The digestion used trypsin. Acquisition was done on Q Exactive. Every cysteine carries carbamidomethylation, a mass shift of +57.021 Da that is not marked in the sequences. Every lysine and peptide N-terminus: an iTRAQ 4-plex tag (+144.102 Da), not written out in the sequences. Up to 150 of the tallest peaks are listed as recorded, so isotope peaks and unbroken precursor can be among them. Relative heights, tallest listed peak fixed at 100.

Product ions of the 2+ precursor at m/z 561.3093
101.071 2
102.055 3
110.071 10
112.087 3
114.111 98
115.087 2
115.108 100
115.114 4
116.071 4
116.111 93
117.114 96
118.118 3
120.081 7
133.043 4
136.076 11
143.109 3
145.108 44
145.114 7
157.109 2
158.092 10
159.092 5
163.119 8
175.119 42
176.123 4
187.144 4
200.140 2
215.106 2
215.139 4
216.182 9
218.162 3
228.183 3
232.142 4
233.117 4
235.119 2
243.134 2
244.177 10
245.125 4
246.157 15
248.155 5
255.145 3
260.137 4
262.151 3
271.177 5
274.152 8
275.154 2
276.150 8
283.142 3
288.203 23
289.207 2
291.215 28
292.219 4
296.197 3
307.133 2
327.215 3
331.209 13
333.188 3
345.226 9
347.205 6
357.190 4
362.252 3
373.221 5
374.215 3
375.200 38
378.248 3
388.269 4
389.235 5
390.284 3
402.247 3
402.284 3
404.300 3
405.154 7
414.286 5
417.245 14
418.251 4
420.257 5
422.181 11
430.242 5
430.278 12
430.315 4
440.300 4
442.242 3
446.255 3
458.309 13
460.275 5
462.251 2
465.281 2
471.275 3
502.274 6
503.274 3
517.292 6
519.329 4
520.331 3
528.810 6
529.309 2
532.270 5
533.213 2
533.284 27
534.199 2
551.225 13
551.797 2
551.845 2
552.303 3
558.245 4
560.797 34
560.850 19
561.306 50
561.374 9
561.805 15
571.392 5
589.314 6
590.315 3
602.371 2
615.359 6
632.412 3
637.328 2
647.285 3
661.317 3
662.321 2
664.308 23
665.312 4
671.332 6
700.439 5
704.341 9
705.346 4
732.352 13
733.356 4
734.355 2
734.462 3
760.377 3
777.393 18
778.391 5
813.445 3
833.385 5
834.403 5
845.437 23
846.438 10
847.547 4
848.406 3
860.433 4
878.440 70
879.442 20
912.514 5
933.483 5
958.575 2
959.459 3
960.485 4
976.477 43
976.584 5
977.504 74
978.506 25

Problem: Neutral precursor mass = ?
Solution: 1120.604 Da, the result of (m/z minus 1.00728) times 2.

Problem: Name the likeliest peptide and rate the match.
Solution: VTLLECSR, probability 99%

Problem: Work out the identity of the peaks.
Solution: {"102.055": "immonium E", "112.087": "immonium R-17", "114.111": "reporter ion", "115.108": "reporter ion", "115.114": "reporter ion", "116.111": "reporter ion", "117.114": "reporter ion", "118.118": "reporter ion+i", "133.043": "immonium C(cam)", "145.108": "intact tag", "157.109": "y1-18", "158.092": "y1-17", "175.119": "y1", "176.123": "y1+i", "216.182": "a1", "244.177": "b1", "245.125": "y2-17", "262.151": "y2", "327.215": "b2-18", "345.226": "b2", "405.154": "y3-17", "422.181": "y3", "430.315": "a3", "440.300": "b3-18", "458.309": "b3", "533.213": "y4-18", "534.199": "y4-17", "551.225": "y4", "552.303": "precursor-18^2", "561.306": "precursor^2", "561.805": "precursor^2+i", "571.392": "b4", "647.285": "y5-17", "664.308": "y5", "665.312": "y5+i", "700.439": "b5", "777.393": "y6", "778.391": "y6+i", "860.433": "y7-18", "878.440": "y7", "879.442": "y7+i"}

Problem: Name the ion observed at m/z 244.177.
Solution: mz=244.177; ion=b1; description=the first residue (V), charge 1+

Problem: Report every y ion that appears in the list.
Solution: y1, y2, y3, y4, y5, y6 and y7.

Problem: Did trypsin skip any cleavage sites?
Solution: Missed sites: 0.

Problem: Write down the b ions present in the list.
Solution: b1, b2, b3, b4 and b5.